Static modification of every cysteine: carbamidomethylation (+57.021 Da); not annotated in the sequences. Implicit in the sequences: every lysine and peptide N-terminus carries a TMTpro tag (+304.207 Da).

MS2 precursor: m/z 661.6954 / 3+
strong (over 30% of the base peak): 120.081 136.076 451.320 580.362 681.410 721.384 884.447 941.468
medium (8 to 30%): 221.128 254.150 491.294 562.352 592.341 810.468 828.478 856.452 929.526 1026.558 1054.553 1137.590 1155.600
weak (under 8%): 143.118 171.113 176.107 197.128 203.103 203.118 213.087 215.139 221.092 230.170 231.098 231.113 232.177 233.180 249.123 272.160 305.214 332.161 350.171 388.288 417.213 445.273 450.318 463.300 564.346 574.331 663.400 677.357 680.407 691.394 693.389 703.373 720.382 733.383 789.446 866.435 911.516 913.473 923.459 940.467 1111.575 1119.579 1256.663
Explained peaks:
y_1 451.320
y_2 580.362
y_3 681.410
y_4 828.478
y_5 929.526
b_1 491.294
b_2 592.341
b_3 721.384
b_4 884.447
b_5 941.468
b_6 1054.553
b_7 1155.600
y_2-H2O 562.352
y_3-H2O 663.400
y_4-H2O 810.468
y_5-H2O 911.516
b_2-H2O 574.331
b_3-H2O 703.373
b_4-H2O 866.435
b_5-H2O 923.459
b_7-H2O 1137.590
a_1 463.300
a_2 564.346
a_3 693.389
a_4 856.452
a_5 913.473
a_6 1026.558
internal-GL-CO 143.118
internal-GL 171.113
internal-LT-H2O 197.128
internal-TE-CO 203.103
internal-TE-H2O 213.087
internal-LT 215.139
internal-YG 221.092
internal-TF-CO 221.128
internal-TE 231.098
internal-TF-H2O 231.113
internal-TF 249.123
internal-GLT-H2O 254.150
internal-GLT 272.160
internal-TFT-H2O 332.161
internal-TFT 350.171
F immonium 120.081
Y immonium 136.076
whole tag 305.214
Possible sequences: {"WTEYGLTFTEK": "99%"}
Calculated monoisotopic mass: 1982.0646 Da
Cleavages seen: 10 of 10
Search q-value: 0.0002
Taxon: Rattus norvegicus
Precursor neutral mass: 1982.064 Da

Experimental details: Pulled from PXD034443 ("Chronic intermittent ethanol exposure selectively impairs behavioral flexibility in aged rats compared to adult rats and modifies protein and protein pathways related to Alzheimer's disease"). Source organism: Rattus norvegicus. Digestion enzyme: trypsin. Mass spectrometer used: Q Exactive HF.